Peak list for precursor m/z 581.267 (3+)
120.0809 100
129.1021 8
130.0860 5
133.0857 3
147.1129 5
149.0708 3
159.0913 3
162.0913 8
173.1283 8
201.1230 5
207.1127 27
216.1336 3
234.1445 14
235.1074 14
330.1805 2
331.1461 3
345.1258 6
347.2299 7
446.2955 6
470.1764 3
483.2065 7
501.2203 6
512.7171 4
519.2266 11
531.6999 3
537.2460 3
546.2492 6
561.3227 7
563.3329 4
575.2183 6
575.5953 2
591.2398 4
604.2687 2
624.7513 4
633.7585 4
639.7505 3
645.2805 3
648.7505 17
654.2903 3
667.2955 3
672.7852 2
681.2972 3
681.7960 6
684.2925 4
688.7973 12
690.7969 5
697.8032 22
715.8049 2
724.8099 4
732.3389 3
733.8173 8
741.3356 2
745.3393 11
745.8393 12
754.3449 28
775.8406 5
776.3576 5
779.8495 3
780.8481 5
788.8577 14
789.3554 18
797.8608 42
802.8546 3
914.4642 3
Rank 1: FSISTDYSLEDVLSK, carrying a calcium ion in place of two protons (+37.947 Da) at an undetermined site
Chance of being right: 90%
Protein match: Serine protease inhibitor A3N (Serpina3n, Q91WP6)
Measured neutral mass: 1740.779 Da
Peak labels:
| m/z | ion |
|---|---|
| 120.0809 | Imm-F |
| 129.1021 | y1-H2O |
| 130.0860 | y1-NH3 |
| 147.1129 | y1 |
| 173.1283 | internal SI-CO |
| 201.1230 | internal SI |
| 207.1127 | a2 |
| 216.1336 | y2-H2O |
| 234.1445 | y2 |
| 235.1074 | b2 |
| 330.1805 | b3-H2O |
| 347.2299 | y3 |
| 446.2955 | y4 |
| 561.3227 | y5 |
| 575.5953 | prec-NH3 3+ |
| 645.2805 | y11-H2O 2+ |
| 654.2903 | y11 2+ |
| 688.7973 | y12-H2O 2+ |
| 697.8032 | y12 2+ |
| 745.3393 | y13-H2O 2+ |
| 745.8393 | y13-H2O 2+ iso1 |
| 754.3449 | y13 2+ |
| 788.8577 | y14-H2O 2+ |
| 789.3554 | y14-H2O 2+ iso1 |
| 797.8608 | y14 2+ |

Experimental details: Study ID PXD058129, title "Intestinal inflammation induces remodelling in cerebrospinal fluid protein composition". The origin of the sample is Mus musculus. Experimental condition: material: cerebrospinal fluid; extract: ENRICH-iST bead enrichment. Proteins were proteolysed with trypsin. The measurements were made on Q Exactive.